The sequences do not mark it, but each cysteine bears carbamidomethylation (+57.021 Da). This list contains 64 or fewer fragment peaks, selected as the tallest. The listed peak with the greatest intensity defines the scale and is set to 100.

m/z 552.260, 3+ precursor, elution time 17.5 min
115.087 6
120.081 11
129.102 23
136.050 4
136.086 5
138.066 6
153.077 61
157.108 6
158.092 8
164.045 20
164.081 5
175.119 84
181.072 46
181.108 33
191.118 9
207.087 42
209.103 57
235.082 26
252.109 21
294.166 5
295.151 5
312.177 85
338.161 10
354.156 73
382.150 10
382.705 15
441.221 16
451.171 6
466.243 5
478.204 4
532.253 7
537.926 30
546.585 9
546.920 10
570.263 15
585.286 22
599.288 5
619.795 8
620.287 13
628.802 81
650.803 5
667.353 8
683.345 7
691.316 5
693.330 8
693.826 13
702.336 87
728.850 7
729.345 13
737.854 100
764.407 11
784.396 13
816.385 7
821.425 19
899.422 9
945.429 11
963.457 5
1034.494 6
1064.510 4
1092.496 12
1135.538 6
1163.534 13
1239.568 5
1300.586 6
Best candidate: (carb)-HAFSGGRDTIEEHR, probability 99%
Modifications: carbamylation on the N-terminus
Elemental formula: C68H103N25O24
Source protein: Tryptophan--tRNA ligase, cytoplasmic (WARS1, P23381)
Organism: Homo sapiens
Precursor neutral mass: 1653.758 Da
Residues whose order the peaks leave open: G5-R7
Annotated peaks: 120.081 is imm F; 153.077 is a1; 157.108 is y1-H2O; 158.092 is y1-NH3; 175.119 is y1; 181.072 is b1; 252.109 is b2; 294.166 is y2-H2O; 295.151 is y2-NH3; 312.177 is y2; 441.221 is y3; 478.204 is b9-NH3 2+; 546.585 is precursor-NH3 3+; 546.920 is precursor-NH3 3+ 13C; 570.263 is y4; 585.286 is y10 2+; 619.795 is y11-H2O 2+; 620.287 is y11-NH3 2+; 628.802 is y11 2+; 683.345 is y5; 693.330 is y12-H2O 2+; 693.826 is y12-NH3 2+; 702.336 is y12 2+; 728.850 is y13-H2O 2+; 729.345 is y13-NH3 2+; 737.854 is y13 2+; 784.396 is y6; 899.422 is y7; 1239.568 is y11-NH3

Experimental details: The sample was sourced from Homo sapiens. The enzyme used for digestion was trypsin. The peptide ions were fragmented by HCD.